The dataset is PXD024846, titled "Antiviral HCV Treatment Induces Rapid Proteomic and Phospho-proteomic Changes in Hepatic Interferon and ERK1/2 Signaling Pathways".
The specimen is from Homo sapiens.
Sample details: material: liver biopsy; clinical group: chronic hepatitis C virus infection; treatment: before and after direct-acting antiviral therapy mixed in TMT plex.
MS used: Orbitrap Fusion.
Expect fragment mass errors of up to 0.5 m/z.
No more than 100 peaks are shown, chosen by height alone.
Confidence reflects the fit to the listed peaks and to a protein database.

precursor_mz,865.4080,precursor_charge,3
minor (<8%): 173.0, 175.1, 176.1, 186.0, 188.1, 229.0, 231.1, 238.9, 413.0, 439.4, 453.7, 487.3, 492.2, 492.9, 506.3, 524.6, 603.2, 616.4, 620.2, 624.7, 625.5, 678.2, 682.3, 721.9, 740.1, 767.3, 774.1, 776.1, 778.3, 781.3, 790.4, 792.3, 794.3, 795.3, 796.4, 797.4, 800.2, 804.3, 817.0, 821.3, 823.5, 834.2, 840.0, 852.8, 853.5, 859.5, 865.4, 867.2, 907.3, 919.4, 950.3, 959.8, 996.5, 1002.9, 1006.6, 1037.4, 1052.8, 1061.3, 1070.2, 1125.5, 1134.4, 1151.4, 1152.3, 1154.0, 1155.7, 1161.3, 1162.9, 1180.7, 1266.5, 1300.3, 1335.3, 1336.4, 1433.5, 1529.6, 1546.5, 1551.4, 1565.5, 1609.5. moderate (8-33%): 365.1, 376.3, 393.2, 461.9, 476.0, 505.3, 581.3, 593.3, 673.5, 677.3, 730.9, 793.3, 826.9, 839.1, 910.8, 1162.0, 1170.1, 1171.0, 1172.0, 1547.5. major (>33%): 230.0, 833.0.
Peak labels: [(833.0, "parent-H3PO4³⁺"), (505.3, "y2"), (677.3, "y4"), (673.5, "b8-H3PO4²⁺"), (910.8, "b12-H3PO4²⁺"), (476.0, "b4²⁺"), (581.3, "b6²⁺"), (730.9, "b9-H3PO4²⁺"), (1547.5, "y11"), (376.3, "y1"), (593.3, "b3"), (393.2, "b1"), (365.1, "a1"), (678.2, "y4 isotope"), (996.5, "b14-H3PO4²⁺"), (792.3, "y5"), (1266.5, "y9"), (1134.4, "y8-NH3"), (506.3, "y2 isotope"), (1151.4, "y8"), (1002.9, "y14-H3PO4²⁺"), (1152.3, "y8 isotope"), (620.2, "y3"), (852.8, "b11-H3PO4²⁺"), (487.3, "y2-H2O"), (1433.5, "y10")]
Possible sequences:
1. [TMT6plex]-YVTK[TMT6plex]PNS[Phospho]DDEDDGDEK[TMT6plex] 0.99
Formula: C98[13C]12H172N22[15N]3O44P
Precursor mass error: -0.8 ppm
Taxon: Homo sapiens
Measured neutral mass: 2593.202 Da
Residues the ladder does not order: V2-T3, D9-D11